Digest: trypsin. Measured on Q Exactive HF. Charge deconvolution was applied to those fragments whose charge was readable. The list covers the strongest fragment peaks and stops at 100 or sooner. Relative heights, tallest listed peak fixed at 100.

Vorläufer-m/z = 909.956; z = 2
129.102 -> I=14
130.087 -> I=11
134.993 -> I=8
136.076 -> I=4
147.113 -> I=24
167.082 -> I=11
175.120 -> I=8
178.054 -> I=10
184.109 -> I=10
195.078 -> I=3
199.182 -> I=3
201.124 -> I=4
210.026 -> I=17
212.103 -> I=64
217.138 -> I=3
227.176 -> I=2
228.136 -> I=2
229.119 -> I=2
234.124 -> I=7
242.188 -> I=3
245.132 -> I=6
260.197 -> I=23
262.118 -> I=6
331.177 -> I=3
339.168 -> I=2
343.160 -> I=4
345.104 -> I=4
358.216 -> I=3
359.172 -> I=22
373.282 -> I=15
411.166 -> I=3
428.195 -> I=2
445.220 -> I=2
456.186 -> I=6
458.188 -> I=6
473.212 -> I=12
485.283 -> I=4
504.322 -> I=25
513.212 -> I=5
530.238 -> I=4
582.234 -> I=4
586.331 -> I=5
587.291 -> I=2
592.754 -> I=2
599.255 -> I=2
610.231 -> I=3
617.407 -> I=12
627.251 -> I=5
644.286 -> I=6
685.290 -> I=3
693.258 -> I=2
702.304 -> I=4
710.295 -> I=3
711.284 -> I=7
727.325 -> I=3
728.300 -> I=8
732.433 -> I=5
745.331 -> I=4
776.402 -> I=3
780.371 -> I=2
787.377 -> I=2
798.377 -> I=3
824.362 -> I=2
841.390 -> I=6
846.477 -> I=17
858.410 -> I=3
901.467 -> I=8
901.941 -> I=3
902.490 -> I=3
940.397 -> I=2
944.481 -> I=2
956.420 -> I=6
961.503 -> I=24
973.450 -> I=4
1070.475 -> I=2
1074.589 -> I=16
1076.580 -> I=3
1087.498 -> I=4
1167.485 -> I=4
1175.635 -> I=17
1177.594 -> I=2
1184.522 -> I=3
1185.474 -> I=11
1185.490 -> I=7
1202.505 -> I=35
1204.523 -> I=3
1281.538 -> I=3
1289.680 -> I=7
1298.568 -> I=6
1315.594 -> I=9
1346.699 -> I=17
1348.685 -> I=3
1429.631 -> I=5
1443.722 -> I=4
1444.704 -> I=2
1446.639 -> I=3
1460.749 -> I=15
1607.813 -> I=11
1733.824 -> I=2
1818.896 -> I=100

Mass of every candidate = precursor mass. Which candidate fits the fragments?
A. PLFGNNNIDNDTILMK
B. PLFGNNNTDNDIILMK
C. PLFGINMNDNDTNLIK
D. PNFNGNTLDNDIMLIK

Candidate D. The matched b and y ions number 4 for A, 12 for B, 5 for C and 24 for D.

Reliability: confident
Ions assigned:
129.102 y1-H2O
130.087 y1-NH3
147.113 y1
184.109 a2
195.078 b2-NH3
199.182 int(LI-CO)
201.124 int(LD-CO)
212.103 b2
217.138 int(IM-CO)
227.176 int(LI)
229.119 int(LD)
234.124 int(NF-CO)
242.188 y2-H2O
245.132 int(IM)
260.197 y2
262.118 int(NF)
331.177 a3
343.160 int(LDN)
345.104 int(DND)
358.216 int(IML)
359.172 b3
373.282 y3
445.220 a4
456.186 b4-NH3
458.188 int(LDND)
473.212 b4
504.322 y4
513.212 b5-NH3
530.238 b5
617.407 y5
627.251 b6-NH3
644.286 b6
727.325 b7-H2O
728.300 b7-NH3
732.433 y6
745.331 b7
841.390 b8-NH3
846.477 y7
858.410 b8
944.481 y8-NH3
956.420 b9-NH3
961.503 y8
1074.589 y9
1175.635 y10
1185.474 b11-NH3
1202.505 b11
1289.680 y11
1298.568 b12-NH3
1315.594 b12
1346.699 y12
1443.722 y13-NH3
1446.639 b13
1460.749 y13
1607.813 y14